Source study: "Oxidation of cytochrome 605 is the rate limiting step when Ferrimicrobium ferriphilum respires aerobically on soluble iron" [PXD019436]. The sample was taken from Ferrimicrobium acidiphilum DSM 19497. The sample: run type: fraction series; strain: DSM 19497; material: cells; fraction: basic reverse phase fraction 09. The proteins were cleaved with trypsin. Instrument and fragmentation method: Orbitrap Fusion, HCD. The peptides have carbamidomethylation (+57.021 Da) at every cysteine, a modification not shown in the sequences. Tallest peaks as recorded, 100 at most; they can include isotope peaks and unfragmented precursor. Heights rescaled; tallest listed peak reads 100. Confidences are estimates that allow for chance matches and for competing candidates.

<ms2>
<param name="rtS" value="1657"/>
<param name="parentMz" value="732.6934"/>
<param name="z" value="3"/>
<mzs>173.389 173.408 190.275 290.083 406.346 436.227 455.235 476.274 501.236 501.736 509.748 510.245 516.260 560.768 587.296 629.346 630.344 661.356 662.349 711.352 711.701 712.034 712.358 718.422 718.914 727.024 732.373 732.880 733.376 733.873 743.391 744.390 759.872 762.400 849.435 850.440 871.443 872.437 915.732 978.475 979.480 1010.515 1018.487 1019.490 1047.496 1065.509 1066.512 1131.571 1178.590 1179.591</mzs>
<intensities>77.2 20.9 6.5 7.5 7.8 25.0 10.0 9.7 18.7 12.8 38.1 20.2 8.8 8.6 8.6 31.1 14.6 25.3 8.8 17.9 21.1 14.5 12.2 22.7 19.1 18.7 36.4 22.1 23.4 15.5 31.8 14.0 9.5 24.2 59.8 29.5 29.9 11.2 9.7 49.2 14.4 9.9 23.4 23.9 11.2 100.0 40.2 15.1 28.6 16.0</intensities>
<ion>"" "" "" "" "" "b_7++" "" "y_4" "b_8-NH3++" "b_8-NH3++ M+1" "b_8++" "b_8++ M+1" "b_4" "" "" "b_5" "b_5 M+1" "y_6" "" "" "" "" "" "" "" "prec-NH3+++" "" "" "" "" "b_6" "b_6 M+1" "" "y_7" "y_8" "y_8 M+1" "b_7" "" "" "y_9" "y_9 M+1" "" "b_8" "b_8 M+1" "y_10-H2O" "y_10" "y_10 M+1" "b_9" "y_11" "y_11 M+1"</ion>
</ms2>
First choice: MRDLLNQM(ox)LSESTGQTVEK (prob. 0.99)
Mods: oxidation on M8
Monoisotopic mass: 2195.0562 Da
Precursor mass error: +1.0 ppm
Share of listed intensity explained: 65%
Bonds covered: 11 of 18
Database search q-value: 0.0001
Neutral mass: 2195.058 Da
Stretches of unproven order: M1-L4, G14-Q15, T16-K19